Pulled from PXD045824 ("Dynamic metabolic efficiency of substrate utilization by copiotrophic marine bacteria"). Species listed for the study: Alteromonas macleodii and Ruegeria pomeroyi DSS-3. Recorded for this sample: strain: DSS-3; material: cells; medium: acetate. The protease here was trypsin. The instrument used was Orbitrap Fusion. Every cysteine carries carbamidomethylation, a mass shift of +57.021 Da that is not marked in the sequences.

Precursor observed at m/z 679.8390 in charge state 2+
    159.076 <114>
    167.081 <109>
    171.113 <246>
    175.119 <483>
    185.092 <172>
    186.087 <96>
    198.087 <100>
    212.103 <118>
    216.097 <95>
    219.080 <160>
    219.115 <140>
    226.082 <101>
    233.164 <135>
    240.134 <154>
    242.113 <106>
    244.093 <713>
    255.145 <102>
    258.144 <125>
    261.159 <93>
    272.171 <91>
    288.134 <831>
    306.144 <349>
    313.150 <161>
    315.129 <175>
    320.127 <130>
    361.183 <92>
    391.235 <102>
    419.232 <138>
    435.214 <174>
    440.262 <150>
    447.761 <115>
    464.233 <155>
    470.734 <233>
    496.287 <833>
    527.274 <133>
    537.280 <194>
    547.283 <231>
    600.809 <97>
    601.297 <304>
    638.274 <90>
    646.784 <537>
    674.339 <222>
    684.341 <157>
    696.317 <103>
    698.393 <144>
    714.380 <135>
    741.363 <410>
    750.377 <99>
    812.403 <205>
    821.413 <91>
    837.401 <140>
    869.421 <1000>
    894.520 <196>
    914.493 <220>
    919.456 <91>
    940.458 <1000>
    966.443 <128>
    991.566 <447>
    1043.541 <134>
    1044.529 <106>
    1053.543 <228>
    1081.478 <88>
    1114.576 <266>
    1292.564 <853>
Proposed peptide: ASFLAGAGHSVADR, 0.90
Mods: none; Elemental formula: C58H91N19O19; Calculated monoisotopic mass: 1357.6739 Da; Error: -7.7 ppm; Matched intensity: 42%; Cleavages seen: 10 of 13; Source protein: 2''-deoxycytidine 5''-triphosphate deaminase-like protein (SPO2498, Q5LQJ2); Species: Ruegeria pomeroyi; Neutral mass: 1357.663 Da
Peak labels:
    159.076 <114> [b2+]
    167.081 <109> [?]
    171.113 <246> [?]
    175.119 <483> [y1+]
    185.092 <172> [?]
    186.087 <96> [internal GAG]
    198.087 <100> [?]
    212.103 <118> [?]
    216.097 <95> [?]
    219.080 <160> [?]
    219.115 <140> [?]
    226.082 <101> [?]
    233.164 <135> [?]
    240.134 <154> [internal SVA-H2O]
    242.113 <106> [?]
    244.093 <713> [?]
    255.145 <102> [?]
    258.144 <125> [internal SVA]
    261.159 <93> [?]
    272.171 <91> [?]
    288.134 <831> [b3-H2O+]
    306.144 <349> [b3+]
    313.150 <161> [?]
    315.129 <175> [?]
    320.127 <130> [?]
    361.183 <92> [y3+]
    391.235 <102> [a4+]
    419.232 <138> [b4+]
    435.214 <174> [y9++]
    440.262 <150> [?]
    447.761 <115> [?]
    464.233 <155> [?]
    470.734 <233> [y10++]
    496.287 <833> [?]
    527.274 <133> [y11++]
    537.280 <194> [?]
    547.283 <231> [b6+]
    600.809 <97> [y12++]
    601.297 <304> [?]
    638.274 <90> [?]
    646.784 <537> [?]
    674.339 <222> [?]
    684.341 <157> [y6+]
    696.317 <103> [?]
    698.393 <144> [?]
    714.380 <135> [?]
    741.363 <410> [y7+]
    750.377 <99> [?]
    812.403 <205> [b9+]
    821.413 <91> [?]
    837.401 <140> [?]
    869.421 <1000> [y9+]
    894.520 <196> [?]
    914.493 <220> [?]
    919.456 <91> [?]
    940.458 <1000> [y10+]
    966.443 <128> [?]
    991.566 <447> [?]
    1043.541 <134> [?]
    1044.529 <106> [?]
    1053.543 <228> [y11+]
    1081.478 <88> [?]
    1114.576 <266> [?]
    1292.564 <853> [?]